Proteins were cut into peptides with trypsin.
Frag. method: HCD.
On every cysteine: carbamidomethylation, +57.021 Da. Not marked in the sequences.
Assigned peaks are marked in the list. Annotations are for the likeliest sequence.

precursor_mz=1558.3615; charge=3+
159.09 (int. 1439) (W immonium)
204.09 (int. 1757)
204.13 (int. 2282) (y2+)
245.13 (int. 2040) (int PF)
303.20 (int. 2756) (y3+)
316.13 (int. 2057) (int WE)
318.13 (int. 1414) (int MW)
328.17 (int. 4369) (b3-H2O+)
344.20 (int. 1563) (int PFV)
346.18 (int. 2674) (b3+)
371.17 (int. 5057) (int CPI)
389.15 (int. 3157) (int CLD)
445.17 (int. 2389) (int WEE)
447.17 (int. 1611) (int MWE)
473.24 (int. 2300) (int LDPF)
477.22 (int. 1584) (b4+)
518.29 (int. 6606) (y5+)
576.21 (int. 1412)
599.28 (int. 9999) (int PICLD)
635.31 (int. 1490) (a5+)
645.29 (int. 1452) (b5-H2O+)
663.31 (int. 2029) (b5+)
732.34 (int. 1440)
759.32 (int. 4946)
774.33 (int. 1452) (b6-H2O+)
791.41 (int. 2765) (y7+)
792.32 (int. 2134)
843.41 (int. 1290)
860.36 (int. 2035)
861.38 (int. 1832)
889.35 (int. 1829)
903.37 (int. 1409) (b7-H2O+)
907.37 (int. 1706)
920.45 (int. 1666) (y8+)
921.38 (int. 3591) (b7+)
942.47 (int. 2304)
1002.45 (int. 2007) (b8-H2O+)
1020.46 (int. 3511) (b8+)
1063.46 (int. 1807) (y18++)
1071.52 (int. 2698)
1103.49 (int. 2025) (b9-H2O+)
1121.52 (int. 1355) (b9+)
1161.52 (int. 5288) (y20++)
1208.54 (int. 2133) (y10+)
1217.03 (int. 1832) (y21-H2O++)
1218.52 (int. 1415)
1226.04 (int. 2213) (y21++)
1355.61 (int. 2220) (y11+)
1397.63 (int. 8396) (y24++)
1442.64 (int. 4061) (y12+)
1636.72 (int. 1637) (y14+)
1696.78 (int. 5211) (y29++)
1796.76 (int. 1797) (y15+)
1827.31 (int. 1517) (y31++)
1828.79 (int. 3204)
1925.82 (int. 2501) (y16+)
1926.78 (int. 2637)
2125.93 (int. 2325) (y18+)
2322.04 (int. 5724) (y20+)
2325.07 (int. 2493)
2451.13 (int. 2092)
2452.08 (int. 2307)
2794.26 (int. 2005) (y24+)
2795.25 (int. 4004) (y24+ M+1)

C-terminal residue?
Residue: lysine (K).

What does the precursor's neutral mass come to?
Result 4672.063 Da; calc: (m/z − 1.00728) × 3.

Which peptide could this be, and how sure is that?
LTMMWEEVTCPICLDPFVEPVSIECGHSFCQECISQVGK
Assignment confidence: very high, 99%
Competing matches: none

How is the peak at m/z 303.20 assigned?
The peak at m/z 303.20 belongs to y3+, i.e. the last 3 residues (VGK), charge 1+.

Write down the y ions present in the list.
y2, y3, y5, y7, y8, y10, y11, y12, y14, y15, y16, y18, y20, y21, y24, y29 and y31.

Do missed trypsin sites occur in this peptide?
No.

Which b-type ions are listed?
b3, b4, b5, b7, b8 and b9.